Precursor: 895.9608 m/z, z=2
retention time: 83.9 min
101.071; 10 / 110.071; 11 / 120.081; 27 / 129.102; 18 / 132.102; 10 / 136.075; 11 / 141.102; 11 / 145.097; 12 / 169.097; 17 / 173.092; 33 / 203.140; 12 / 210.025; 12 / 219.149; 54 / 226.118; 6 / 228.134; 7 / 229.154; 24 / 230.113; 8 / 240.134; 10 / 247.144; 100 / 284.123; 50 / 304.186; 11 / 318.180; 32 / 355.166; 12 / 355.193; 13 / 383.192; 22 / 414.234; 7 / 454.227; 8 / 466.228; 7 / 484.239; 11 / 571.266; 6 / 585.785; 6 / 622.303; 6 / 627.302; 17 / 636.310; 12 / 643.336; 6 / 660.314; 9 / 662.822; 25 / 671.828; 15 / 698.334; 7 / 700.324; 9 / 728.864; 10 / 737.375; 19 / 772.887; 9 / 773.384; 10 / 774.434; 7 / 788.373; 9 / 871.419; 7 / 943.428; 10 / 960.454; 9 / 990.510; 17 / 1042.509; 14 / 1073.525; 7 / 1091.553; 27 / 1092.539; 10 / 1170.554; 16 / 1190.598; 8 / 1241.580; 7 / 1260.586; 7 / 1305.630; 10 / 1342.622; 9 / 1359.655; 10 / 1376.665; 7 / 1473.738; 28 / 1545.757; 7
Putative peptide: VFAPADVTSEKDVQTAL - 0.99
Calculated monoisotopic mass: 1789.9098 Da; Intensity explained: 66%; Bonds covered: 12 of 16; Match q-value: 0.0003; Peptide ends: one end was not made by the enzyme; Order not shown by the fragments: V1-F2, D6-V7, S9-E10, K11-D12
Interpreted peaks: 132.102 (y1 +L) | 203.140 (y2 +A) | 304.186 (y3 +T) | 774.434 (y7) | 990.510 (y9 +SE) | 1091.553 (y10 +T) | 1305.630 (y12 +DV) | 1376.665 (y13 +A) | 1473.738 (y14 +P) | 737.375 (y14^2) | 772.887 (y15^2 +A) | 247.144 (b2 +VF) | 318.180 (b3 +A) | 1260.586 (b12) | 1359.655 (b13 +V) | 414.234 (y4-H2O) | 728.864 (y14-NH3^2) | 622.303 (b12-NH3^2) | 671.828 (b13-NH3^2) | 219.149 (a2) | 141.102 (internal AP-CO) | 145.097 (internal TA-CO) | 169.097 (internal AP) | 173.092 (internal TA) | 228.134 (internal VQ) | 230.113 (internal QT) | 240.134 (internal APA) | 284.123 (internal PAD) | 383.192 (internal PADV) | 484.239 (internal PADVT) | 571.266 (internal PADVTS) | 101.071 (imm Q) | 120.081 (imm F) | 773.384 (y15^2 M+1)

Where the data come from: The material is from Homo sapiens. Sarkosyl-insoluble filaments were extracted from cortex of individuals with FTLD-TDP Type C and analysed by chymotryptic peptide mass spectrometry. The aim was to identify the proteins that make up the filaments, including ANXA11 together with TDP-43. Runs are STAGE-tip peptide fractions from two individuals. Experimental condition: material: prefrontal cortex, sarkosyl-insoluble filament extract; clinical group: FTLD-TDP type C; extract: sarkosyl-insoluble, chymotrypsin digest; fraction: 2. Digestion was done with chymotrypsin. Acquired on Q Exactive Plus with HCD.